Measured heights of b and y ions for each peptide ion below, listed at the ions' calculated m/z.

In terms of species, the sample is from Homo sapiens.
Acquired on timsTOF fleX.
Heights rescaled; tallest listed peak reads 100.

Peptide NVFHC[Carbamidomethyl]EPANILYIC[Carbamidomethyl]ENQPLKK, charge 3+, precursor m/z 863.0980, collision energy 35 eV
485.34	30	y4+
498.25	55	b4+
565.31	90	y9++
591.77	61	b10++
646.84	72	y10++
703.38	80	y11++
727.45	39	y6+
786.39	100	b13++
787.32	46	b6+
965.51	92	y16++
1016.52	55	y8+
1182.54	63	b10+
1295.62	12	b11+

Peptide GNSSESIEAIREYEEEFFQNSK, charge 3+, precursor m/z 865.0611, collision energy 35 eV
475.18	14	b5+
476.25	28	y4+
514.74	12	y8++
572.78	56	b11++
623.31	28	y5+
637.30	100	b12++
660.79	6	y10++
675.29	39	b7+
770.38	23	y6+
803.36	51	y12++
804.34	34	b8+
847.88	28	b15++
859.90	11	y13++
895.42	25	y14++
899.43	22	y7+
912.40	26	b16++
959.94	31	y15++
985.93	38	b17++
988.46	15	b10+
1016.49	28	y16++
1028.47	5	y8+
1059.47	36	b18++
1060.00	56	y17++
1123.50	22	b19++
1124.52	28	y18++
1157.51	5	y9+
1168.04	57	y19++
1211.56	26	y20++
1320.57	14	y10+
1565.71	6	b14+

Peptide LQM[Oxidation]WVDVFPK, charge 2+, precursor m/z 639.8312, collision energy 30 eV
242.15	100	b2+
389.19	45	b3+
391.23	69	y3+
490.30	55	y4+
575.26	35	b4+
605.33	67	y5+
674.33	33	b5+
704.40	50	y6+
789.36	71	b6+
888.43	72	b7+
890.48	48	y7+
1035.50	9	b8+
1037.51	36	y8+
1165.57	39	y9+

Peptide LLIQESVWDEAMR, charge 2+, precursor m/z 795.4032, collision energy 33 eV
306.16	29	y2+
340.26	47	b3+
377.20	27	y3+
468.32	23	b4+
506.24	42	y4+
597.36	100	b5+
621.27	60	y5+
684.39	26	b6+
783.46	54	b7+
807.35	69	y6+
906.41	76	y7+
969.54	22	b8+
993.45	76	y8+
1122.49	58	y9+
1213.61	21	b10+
1250.55	71	y10+
1363.63	48	y11+
1415.69	46	b12+